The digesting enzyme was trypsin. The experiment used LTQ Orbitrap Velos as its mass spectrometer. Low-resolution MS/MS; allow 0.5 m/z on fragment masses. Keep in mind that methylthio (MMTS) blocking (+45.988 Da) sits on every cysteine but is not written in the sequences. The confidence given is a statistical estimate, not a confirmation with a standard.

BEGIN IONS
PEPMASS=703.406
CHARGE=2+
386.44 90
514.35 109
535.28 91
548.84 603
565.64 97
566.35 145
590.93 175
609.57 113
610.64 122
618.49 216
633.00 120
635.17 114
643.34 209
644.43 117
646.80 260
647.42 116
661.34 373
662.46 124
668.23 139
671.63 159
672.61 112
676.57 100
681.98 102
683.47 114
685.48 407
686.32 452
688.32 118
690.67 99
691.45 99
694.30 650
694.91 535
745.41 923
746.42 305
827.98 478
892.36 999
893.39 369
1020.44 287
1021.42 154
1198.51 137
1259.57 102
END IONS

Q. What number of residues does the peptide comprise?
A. Its length is 13 residues.

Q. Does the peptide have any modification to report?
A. No modification to report.

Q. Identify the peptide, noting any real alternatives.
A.
1) IGSQKFPLTSSLK (0.99)

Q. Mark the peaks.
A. 892.36 (y8) | 745.41 (y7) | 694.30 (parent-18^2+) | 661.34 (b6) | 893.39 (y8 13C) | 746.42 (y7 13C) | 1020.44 (y9) | 646.80 (y12^2+) | 618.49 (y11^2+) | 643.34 (b6-18) | 1021.42 (y9 13C) | 662.46 (b6 13C) | 514.35 (b5) | 1259.57 (b12) | 535.28 (y5)

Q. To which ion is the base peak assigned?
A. The peak at m/z 892.36 comes from y8, that is, the last 8 residues (FPLTSSLK), charge 1+.

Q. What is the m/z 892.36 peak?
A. The m/z 892.36 peak is y8, meaning the last 8 residues (FPLTSSLK), charge 1+.

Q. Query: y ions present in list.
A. y5, y7, y8, y9, y11 and y12.